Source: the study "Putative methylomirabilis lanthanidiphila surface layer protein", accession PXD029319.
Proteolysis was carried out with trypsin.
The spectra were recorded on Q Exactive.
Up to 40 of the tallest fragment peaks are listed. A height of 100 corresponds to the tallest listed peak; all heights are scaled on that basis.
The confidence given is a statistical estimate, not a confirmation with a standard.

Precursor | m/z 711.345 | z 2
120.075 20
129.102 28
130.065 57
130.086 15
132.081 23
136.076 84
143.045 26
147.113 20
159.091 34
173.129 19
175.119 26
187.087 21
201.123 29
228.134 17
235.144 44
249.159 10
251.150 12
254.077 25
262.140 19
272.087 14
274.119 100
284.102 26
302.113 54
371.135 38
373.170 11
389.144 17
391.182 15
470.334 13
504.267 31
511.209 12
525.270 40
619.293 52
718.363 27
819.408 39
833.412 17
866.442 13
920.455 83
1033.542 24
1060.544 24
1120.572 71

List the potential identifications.
DWSLTTVDLEN(deam)K
Certainty: 0.99
Other possibilities: none found

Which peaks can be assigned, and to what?
147.11 y1; 262.14 y2; 391.18 y3; 504.27 y4; 619.29 y5; 718.36 y6; 819.41 y7; 920.46 y8; 1033.54 y9; 1120.57 y10; 302.11 b2; 389.14 b3; 129.10 y1-H2O; 130.09 y1-NH3; 373.17 y3-H2O; 284.10 b2-H2O; 371.14 b3-H2O; 274.12 a2; 173.13 int. SL-CO; 201.12 int. SL; 159.09 immonium W

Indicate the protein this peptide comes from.
Nitric-oxide reductase (MELA_02434, A0A564ZL33), residues 287 to 298 (shared; other genes: 1).